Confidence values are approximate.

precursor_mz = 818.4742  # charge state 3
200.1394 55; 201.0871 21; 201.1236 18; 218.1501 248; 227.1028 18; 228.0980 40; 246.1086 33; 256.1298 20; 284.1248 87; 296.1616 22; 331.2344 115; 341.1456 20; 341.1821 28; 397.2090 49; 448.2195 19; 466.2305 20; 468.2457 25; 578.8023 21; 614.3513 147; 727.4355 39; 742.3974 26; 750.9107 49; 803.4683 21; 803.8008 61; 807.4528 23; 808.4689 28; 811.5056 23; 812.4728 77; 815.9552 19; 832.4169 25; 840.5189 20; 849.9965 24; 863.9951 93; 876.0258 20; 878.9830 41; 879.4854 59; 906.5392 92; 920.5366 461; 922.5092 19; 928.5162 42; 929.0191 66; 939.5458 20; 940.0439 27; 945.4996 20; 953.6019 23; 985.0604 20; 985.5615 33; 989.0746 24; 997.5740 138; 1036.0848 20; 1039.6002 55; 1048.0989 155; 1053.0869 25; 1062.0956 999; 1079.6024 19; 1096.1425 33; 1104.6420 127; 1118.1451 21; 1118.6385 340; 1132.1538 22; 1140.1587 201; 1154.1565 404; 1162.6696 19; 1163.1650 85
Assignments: 200.1394 (y2-H2O) | 201.1236 (y2-NH3) | 218.1501 (y2) | 228.0980 (b2-H2O) | 246.1086 (b2) | 284.1248 (PGE internal) | 331.2344 (y3) | 341.1821 (b3-H2O) | 397.2090 (LPGE internal) | 468.2457 (PGELA internal) | 578.8023 (b10-H2O 2+) | 614.3513 (y6) | 727.4355 (y7) | 742.3974 (b13-NH3 2+) | 750.9107 (b13 2+) | 807.4528 (b14 2+) | 811.5056 (y15 2+) | 812.4728 (parent-H2O 3+) | 832.4169 (b7) | 840.5189 (y8) | 863.9951 (b15 2+) | 876.0258 (y16 2+) | 920.5366 (b16 2+) | 945.4996 (b8) | 953.6019 (y9) | 997.5740 (b18 2+) | 1039.6002 (y19-NH3 2+) | 1053.0869 (b19-H2O 2+) | 1062.0956 (b19 2+) | 1096.1425 (y20-NH3 2+) | 1118.6385 (b20 2+) | 1154.1565 (b21 2+)
First choice: [+57.0215]-STITSREIQTAVRLLLPGELAK
Probability correct: 0.70
Also possible: other 0.30
Neutral mass: 2452.401 Da

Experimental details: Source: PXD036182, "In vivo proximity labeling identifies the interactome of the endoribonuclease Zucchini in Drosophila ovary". Sample species: Drosophila melanogaster. Sample conditions: material: ovary; genotype: transgenic Zucchini-TurboID; treatment: bait: Zucchini-TurboID; extract: streptavidin-enriched biotinylated peptides. Protease for the digest: trypsin. Mass spectrometer Orbitrap Eclipse, fragmentation HCD.